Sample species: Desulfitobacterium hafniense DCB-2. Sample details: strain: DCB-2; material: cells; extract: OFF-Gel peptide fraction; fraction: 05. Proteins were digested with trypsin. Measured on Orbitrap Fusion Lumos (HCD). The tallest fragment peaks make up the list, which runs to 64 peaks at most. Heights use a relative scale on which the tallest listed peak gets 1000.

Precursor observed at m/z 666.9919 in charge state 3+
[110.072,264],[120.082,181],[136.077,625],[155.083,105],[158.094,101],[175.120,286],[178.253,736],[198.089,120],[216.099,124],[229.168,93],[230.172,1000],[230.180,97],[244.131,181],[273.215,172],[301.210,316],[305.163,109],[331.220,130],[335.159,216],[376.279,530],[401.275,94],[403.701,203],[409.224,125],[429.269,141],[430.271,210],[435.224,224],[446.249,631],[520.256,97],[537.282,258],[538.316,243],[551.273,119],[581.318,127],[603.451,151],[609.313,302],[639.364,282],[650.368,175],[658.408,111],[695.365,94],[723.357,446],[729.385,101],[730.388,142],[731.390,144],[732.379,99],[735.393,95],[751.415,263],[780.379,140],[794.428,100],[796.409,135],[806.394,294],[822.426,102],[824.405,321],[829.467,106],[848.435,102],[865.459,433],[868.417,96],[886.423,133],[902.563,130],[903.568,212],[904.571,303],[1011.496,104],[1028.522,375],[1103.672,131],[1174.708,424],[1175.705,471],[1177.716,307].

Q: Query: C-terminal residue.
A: R, that is, arginine.

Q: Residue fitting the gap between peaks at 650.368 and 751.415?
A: The residue matching the gap of 101.047 is threonine (T), residue mass 101.048.

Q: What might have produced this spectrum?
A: [TMT6plex]-TDYNTM[Oxidation]YNTIQSFR
Assignment confidence: 99%

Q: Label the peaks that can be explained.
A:
230.172 → tag ion
446.249 → b2
136.077 → imm(Y)
723.357 → b4
865.459 → y7
1028.522 → y8
824.405 → b5
609.313 → b3
806.394 → b5-H2O
175.120 → y1
751.415 → y6
537.282 → y4
120.082 → imm(F)
650.368 → y5
796.409 → a5
331.220 → b1
581.318 → a3
409.224 → y3
305.163 → y2-NH3
1011.496 → y8-NH3
848.435 → y7-NH3
158.094 → y1-NH3
520.256 → y4-NH3
695.365 → a4

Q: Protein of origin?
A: Flagellar hook-associated protein 2 (Dhaf_4166, B8FTT2), residues 45 to 58.

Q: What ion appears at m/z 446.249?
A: m/z 446.249 is b2: the first 2 residues (TD), charge 1+.

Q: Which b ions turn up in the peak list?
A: b1, b2, b3, b4 and b5.

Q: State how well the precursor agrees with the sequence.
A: The calculated m/z is 666.9858, so the error is +9.1 ppm.